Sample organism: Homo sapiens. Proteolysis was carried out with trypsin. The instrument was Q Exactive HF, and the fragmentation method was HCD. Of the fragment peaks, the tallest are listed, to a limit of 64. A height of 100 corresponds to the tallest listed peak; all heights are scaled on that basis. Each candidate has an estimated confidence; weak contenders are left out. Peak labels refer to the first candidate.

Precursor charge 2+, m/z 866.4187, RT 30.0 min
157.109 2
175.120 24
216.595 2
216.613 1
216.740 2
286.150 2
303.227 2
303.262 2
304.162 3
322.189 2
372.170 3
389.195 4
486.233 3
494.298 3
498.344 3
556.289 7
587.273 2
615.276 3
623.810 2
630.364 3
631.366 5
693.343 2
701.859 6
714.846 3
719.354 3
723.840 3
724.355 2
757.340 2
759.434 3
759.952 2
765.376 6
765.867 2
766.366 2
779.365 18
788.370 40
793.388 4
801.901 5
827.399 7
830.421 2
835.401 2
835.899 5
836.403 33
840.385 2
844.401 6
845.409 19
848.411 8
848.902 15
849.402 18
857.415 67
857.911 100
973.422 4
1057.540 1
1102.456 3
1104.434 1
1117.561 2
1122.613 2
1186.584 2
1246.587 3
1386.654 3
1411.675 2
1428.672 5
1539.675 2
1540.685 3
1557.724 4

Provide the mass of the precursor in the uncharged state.
By the relation M = (m/z − 1.00728) × 2, M is 1730.823 Da.

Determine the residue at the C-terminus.
Arginine (R)

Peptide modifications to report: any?
The answer is no.

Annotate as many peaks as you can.
157.11 y1-H2O | 175.12 y1 | 286.15 y2-H2O | 304.16 y2 | 372.17 b7 2+ | 486.23 b4 | 615.28 b5 | 623.81 y11 2+ | 630.36 y5 | 693.34 y12-NH3 2+ | 701.86 y12 2+ | 714.85 b13 2+ | 766.37 y13 2+ | 779.37 b14 2+ | 793.39 y14-NH3 2+ | 801.90 y14 2+ | 857.42 parent-H2O 2+ | 857.91 parent-NH3 2+ | 973.42 b9 | 1102.46 b10 | 1117.56 y10 | 1246.59 y11 | 1428.67 b13 | 1540.69 b14-NH3 | 1557.72 b14

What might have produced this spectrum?
- EAEREGATEEAVRER 99%

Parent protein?
Methylthioribose-1-phosphate isomerase (MRI1, Q9BV20), residues 110 to 124.

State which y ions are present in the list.
y1, y2, y5, y10, y11, y12, y13 and y14.

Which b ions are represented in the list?
b4, b5, b7, b9, b10, b13 and b14.